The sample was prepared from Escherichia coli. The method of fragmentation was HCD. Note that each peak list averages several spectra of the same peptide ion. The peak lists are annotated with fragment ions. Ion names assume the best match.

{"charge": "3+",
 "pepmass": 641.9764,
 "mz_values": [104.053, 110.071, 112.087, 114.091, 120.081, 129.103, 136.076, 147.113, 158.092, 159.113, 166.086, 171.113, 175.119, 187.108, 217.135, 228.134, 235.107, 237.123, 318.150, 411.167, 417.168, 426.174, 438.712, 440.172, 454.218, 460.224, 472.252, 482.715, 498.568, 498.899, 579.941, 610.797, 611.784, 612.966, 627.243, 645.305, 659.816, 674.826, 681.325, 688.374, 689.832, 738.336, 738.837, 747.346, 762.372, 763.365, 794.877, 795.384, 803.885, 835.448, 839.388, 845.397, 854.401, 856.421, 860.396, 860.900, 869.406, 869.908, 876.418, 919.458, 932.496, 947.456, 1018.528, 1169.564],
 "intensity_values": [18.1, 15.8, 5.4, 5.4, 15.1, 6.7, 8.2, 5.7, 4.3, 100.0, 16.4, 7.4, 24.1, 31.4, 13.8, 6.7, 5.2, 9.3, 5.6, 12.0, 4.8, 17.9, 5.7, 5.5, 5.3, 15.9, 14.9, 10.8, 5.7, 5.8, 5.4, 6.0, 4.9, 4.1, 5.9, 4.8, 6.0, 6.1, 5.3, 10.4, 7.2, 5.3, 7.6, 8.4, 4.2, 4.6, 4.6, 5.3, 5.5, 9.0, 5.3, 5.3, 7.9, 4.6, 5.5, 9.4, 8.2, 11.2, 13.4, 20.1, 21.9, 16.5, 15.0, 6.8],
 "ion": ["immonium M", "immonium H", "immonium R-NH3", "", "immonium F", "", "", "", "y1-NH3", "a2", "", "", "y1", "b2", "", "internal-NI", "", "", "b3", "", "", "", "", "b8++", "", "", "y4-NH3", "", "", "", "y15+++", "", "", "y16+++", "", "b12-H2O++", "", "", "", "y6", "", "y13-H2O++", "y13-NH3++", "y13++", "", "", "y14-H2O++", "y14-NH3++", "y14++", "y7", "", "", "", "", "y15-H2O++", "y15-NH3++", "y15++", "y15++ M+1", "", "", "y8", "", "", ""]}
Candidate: SVMIDASHLPFAQNISR with a potassium ion in place of a proton (+37.956 Da); the site is not settled
Estimated confidence: secure
Protein match: D-tagatose-1,6-bisphosphate aldolase subunit GatY (gatY, P0C8J6)
Species: Escherichia coli